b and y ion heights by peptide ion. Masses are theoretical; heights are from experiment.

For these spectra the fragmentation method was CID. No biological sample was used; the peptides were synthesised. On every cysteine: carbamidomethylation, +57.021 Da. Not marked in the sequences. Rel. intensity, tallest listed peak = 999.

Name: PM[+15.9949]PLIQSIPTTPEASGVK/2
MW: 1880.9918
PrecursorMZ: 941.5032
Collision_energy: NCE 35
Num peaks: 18
455.232 50 b4
568.316 100 b5
687.367 100 y7
696.375 100 b6
783.407 40 b7
788.415 30 y8
819.459 250 y16++
889.463 20 y9
892.977 30 y17++
896.491 240 b8
986.515 999 y10
1094.591 10 b10
1099.599 100 y11
1186.631 160 y12
1195.639 30 b11
1314.690 160 y13
1427.774 70 y14
1637.911 160 y16

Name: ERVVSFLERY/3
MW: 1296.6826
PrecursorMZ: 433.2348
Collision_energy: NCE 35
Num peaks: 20
182.081 20 y1
234.116 20 y3++
242.648 20 b4++
286.151 290 b2
290.658 280 y4++
338.182 40 y2
359.698 110 b6++
364.192 210 y5++
385.219 50 b3
407.708 270 y6++
416.240 629 b7++
467.225 549 y3
480.761 30 b8++
484.288 70 b4
558.812 90 b9++
571.320 100 b5
580.309 999 y4
718.388 130 b6
727.377 40 y5
814.409 10 y6

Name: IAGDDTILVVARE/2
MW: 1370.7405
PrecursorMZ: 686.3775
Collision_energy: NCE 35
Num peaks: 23
242.150 20 b3
304.162 80 y2
357.177 60 b4
375.199 270 y3
400.255 20 y7++
472.204 100 b5
474.267 589 y4
508.293 20 y9++
565.806 30 y10++
573.251 519 b6
594.317 40 y11++
612.851 999 b12++
629.836 80 y12++
799.420 260 b8
898.488 240 b9
900.551 150 y8
997.556 140 b10
1015.578 100 y9
1068.594 50 b11
1130.605 30 y10
1187.627 200 y11
1224.695 30 b12
1258.664 40 y12

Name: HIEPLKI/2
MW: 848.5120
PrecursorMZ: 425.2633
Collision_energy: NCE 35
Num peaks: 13
132.102 30 y1
251.150 230 b2
260.197 130 y2
356.734 10 y6++
359.716 130 b6++
373.281 20 y3
380.193 130 b3
470.334 120 y4
477.246 30 b4
590.330 999 b5
599.376 190 y5
712.460 80 y6
718.425 170 b6

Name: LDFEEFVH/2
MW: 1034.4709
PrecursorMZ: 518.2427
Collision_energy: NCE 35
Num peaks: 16
156.077 100 y1
229.118 340 b2
255.145 30 y2
330.653 10 y5++
376.187 110 b3
402.214 160 y3
404.187 490 y6++
461.701 30 y7++
505.229 170 b4
531.256 290 y4
634.272 80 b5
660.299 270 y5
781.340 20 b6
807.367 999 y6
880.409 120 b7
922.394 120 y7

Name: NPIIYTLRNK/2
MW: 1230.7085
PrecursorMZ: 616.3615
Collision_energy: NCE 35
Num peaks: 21
212.103 80 b2
261.156 50 y2
325.187 450 b3
397.730 20 y6++
417.257 90 y3
438.271 190 b4
454.272 40 y7++
486.287 40 b8++
510.814 240 y8++
530.341 110 y4
543.309 40 b9++
559.340 529 y9++
601.334 50 b5
631.389 250 y5
702.382 30 b6
794.452 999 y6
815.466 10 b7
907.536 729 y7
971.567 140 b8
1020.620 100 y8
1085.610 50 b9

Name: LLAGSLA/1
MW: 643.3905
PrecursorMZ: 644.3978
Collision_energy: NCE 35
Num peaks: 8
227.175 30 b2
298.213 10 b3
347.193 70 y4
355.234 220 b4
418.230 370 y5
442.266 210 b5
531.314 30 y6
555.350 999 b6

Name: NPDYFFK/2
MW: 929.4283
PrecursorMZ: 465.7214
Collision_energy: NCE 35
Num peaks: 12
147.113 110 y1
212.103 60 b2
294.181 130 y2
327.130 10 b3
408.700 999 y6++
441.250 70 y3
490.193 20 b4
604.313 110 y4
637.262 20 b5
719.340 190 y5
784.330 30 b6
816.393 50 y6